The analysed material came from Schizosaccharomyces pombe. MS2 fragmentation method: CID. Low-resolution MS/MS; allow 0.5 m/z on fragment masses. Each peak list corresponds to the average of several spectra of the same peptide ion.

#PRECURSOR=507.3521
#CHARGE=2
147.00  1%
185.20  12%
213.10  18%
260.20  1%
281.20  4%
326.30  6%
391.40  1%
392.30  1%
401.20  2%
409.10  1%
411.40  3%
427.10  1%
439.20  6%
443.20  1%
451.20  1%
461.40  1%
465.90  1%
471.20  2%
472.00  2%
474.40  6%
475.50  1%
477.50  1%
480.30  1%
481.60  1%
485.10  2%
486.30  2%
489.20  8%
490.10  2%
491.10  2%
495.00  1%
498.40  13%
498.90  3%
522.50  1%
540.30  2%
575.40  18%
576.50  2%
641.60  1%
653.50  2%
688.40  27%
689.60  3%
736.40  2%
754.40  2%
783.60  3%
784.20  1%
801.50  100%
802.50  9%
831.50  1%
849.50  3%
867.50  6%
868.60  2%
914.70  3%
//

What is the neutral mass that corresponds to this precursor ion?
It is 1012.690 Da, since (m/z − 1.00728) × 2 gives that value.

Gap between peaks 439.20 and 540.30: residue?
Delta = 101.10; match: threonine (T) (residue mass 101.05).

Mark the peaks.
* 474.40 = y4
* 575.40 = y5
* 688.40 = y6
* 801.50 = y7
* 401.20 = y7++
* 914.70 = y8
* 213.10 = b2
* 326.30 = b3
* 439.20 = b4
* 540.30 = b5
* 867.50 = b8
* 783.60 = y7-H2O
* 849.50 = b8-H2O
* 185.20 = a2
* 411.40 = a4
* 498.40 = precursor-H2O++
* 475.50 = y4 isotope
* 576.50 = y5 isotope
* 689.60 = y6 isotope
* 802.50 = y7 isotope
* 868.60 = b8 isotope

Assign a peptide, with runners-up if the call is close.
VLLLTTLIK (confidence 99%)